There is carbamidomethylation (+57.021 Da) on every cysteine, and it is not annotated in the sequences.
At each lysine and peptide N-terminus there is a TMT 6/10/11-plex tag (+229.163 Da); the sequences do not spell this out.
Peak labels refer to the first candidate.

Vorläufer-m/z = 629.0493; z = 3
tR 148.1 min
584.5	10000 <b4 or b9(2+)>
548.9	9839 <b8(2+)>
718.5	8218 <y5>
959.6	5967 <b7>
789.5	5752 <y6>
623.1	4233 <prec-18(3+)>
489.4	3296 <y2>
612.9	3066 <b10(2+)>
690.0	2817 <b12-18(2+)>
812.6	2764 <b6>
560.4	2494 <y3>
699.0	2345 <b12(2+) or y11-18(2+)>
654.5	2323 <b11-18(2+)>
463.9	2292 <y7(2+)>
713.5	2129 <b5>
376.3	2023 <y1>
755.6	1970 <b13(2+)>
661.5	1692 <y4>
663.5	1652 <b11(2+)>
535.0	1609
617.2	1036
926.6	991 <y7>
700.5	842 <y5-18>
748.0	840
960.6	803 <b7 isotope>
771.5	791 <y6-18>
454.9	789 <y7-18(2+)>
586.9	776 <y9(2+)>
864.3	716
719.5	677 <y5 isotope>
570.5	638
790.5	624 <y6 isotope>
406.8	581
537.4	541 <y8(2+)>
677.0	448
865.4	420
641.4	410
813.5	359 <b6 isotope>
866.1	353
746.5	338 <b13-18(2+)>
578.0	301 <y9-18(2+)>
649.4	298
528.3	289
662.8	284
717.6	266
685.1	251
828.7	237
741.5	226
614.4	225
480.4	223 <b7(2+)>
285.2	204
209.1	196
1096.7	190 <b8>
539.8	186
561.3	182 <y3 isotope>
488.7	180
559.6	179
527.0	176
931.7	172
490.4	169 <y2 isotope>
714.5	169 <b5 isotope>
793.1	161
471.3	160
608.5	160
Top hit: ALGLEVFHAGTALK (prob. 99%)
Molecular formula: C82[13C]8H147N19[15N]2O22; Monoisotopic mass: 1884.1239 Da; Precursor error: +1.2 ppm; Backbone bonds with an ion: 9 of 13; Neutral mass: 1884.126 Da; Order not shown by the fragments: A1-E5

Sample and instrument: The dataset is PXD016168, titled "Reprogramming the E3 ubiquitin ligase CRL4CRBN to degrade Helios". The sample comes from Homo sapiens. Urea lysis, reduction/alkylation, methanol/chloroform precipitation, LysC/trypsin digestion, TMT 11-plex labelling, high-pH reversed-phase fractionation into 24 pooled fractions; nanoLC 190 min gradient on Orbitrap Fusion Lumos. Proteolysis was carried out with trypsin. Instrument and fragmentation method: Orbitrap Fusion Lumos, CID. Fragment m/z values are accurate only to about 0.5.